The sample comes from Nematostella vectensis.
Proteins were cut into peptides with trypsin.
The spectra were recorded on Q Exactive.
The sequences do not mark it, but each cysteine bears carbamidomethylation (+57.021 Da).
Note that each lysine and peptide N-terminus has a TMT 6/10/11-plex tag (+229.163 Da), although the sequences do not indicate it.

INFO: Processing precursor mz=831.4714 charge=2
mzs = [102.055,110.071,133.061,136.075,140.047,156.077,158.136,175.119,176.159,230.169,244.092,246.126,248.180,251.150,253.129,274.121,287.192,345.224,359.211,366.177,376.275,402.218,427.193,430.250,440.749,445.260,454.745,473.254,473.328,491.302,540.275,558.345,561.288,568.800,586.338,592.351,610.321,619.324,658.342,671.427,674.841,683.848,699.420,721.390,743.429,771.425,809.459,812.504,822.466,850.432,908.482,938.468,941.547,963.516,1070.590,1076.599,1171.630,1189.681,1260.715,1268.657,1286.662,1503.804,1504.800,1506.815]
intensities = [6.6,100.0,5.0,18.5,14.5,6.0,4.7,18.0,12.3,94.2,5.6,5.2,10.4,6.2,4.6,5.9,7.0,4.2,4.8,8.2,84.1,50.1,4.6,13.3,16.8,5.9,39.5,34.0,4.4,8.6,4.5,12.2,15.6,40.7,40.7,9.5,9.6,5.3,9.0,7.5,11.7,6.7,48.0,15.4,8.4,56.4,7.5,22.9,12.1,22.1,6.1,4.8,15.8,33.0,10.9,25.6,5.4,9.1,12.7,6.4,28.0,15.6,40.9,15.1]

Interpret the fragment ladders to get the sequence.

Precursor record: m/z 831.4714 | charge 2+ | neutral mass 1660.928 Da.

y series | from C-terminus | start H2O + H+ (19.018):
y1 376.275: +357.257 = K(+229.16)
y2 491.302: +115.027 = D
y3 592.351: +101.049 = T
y4 721.390: +129.039 = E
y5 850.432: +129.042 = E
y6 963.516: +113.084 = L/I
y7 1076.599: +113.083 = L/I
y8 1189.681: +113.082 = L/I
y9 1260.715: +71.034 = A
Step from the final y ion to the whole peptide (MH+): 401.22 = a gap that could be D + G, after taking off the terminal +229.16

b ladder (N-terminus first), start = proton (1.007):
b1 287.192: +286.185 = G with the terminal +229.16
b2 402.218: +115.026 = D
b3 473.254: +71.036 = A
b4 586.338: +113.084 = L/I
b5 699.420: +113.082 = L/I
b6 812.504: +113.084 = L/I
b7 941.547: +129.043 = E
b8 1070.590: +129.043 = E
b9 1171.630: +101.040 = T
b10 1286.662: +115.032 = D
From the final b ion to the whole peptide (MH+ minus water): 357.26 = K(+229.16)

Match = GDALILEETDK, mass (calc.) = 1660.929 Da. The steps do not tell L from I, so the letters chosen there are not shown by the ladders.

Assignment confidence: 99%
Identified fragments:
| m/z | ion |
|---|---|
| 230.169 | whole tag |
| 376.275 | y1 |
| 402.218 | b2 |
| 699.420 | b5 |
| 586.338 | b4 |
| 473.254 | b3 |
| 963.516 | y6 |
| 1286.662 | b10 |
| 1076.599 | y7 |
| 812.504 | b6 |
| 850.432 | y5 |
| 941.547 | b7 |
| 721.390 | y4 |
| 1260.715 | y9 |
| 558.345 | a4 |
| 822.466 | precursor-H2O²⁺ |
| 1070.590 | b8 |
| 592.351 | y3 |
| 1189.681 | y8 |
| 491.302 | y2 |
| 671.427 | a5 |
| 287.192 | b1 |
| 102.055 | E immonium |
| 1268.657 | b10-H2O |
| 445.260 | a3 |
| 1171.630 | b9 |